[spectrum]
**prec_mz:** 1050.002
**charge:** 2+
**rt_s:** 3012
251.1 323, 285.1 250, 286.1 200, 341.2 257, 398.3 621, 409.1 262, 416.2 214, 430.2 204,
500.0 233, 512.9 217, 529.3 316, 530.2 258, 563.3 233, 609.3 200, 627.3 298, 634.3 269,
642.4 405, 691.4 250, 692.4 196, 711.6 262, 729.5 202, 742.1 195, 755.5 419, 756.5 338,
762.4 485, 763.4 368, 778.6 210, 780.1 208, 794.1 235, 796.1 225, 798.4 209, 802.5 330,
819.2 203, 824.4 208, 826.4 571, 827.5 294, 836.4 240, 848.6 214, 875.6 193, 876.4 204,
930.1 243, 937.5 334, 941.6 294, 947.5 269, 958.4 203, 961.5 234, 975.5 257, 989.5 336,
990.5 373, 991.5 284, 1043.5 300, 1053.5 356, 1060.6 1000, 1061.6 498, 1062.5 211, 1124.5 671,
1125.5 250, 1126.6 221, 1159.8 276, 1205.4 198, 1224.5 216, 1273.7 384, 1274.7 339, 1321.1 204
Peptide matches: {"VGEFNSQNVANIAGAFASM[Oxidation]R": "99%"}
Mods: oxidation on M19; Molecular formula: C89H139N27O30S; Backbone bonds with an ion: 9 of 19; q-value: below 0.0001; Observed mass: 2097.989 Da
Fragment assignments: [(409.1, "y3 +SM[Oxidation]R"), (627.3, "y5 +FA"), (755.5, "y7 +GA"), (826.4, "y8 +A"), (1053.5, "y10 +NI"), (1124.5, "y11 +A"), (634.3, "b6"), (762.4, "b7 +Q"), (876.4, "b8 +N"), (975.5, "b9 +V"), (1273.7, "b12 +ANI"), (609.3, "y5-H2O"), (529.3, "b5-H2O"), (958.4, "b9-NH3"), (947.5, "a9"), (827.5, "y8 13C"), (1125.5, "y11 13C"), (1274.7, "b12 13C")]

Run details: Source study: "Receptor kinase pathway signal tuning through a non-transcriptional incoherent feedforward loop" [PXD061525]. The sample originates from Arabidopsis thaliana. The sample: treatment: CLE45 peptide; material: roots; dose: 20 nM; time: 3 h treatment; extract: anti-GFP immunoprecipitate, gel lane 15-250 kDa. The protease here was trypsin. MS used: Orbitrap Fusion. Fragment masses are of low resolution, good to about 0.5 m/z.